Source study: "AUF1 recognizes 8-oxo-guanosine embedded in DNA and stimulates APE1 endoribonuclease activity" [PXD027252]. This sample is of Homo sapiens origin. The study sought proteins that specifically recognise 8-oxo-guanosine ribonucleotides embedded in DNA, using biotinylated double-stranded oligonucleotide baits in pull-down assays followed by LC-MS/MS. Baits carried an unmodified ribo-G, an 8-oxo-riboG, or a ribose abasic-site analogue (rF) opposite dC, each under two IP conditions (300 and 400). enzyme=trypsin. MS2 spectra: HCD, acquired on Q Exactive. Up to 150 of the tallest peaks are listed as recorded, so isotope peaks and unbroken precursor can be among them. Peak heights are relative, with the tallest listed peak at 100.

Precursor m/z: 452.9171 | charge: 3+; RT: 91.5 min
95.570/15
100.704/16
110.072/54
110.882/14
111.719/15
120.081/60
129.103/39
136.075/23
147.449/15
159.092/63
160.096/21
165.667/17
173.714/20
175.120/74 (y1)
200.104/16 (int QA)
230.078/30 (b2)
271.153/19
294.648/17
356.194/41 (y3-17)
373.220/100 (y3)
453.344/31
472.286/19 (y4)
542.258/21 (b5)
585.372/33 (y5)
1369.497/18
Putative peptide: DNIQAMVIVPTR
Certainty: secure, 99%
PTMs: none; Formula: C58H101N17O18S; Precursor error: +4.7 ppm; Protein: Probable ATP-dependent RNA helicase DDX6 (DDX6, P26196); Residues: 163-174; Taxon: Homo sapiens; Neutral mass: 1355.729 Da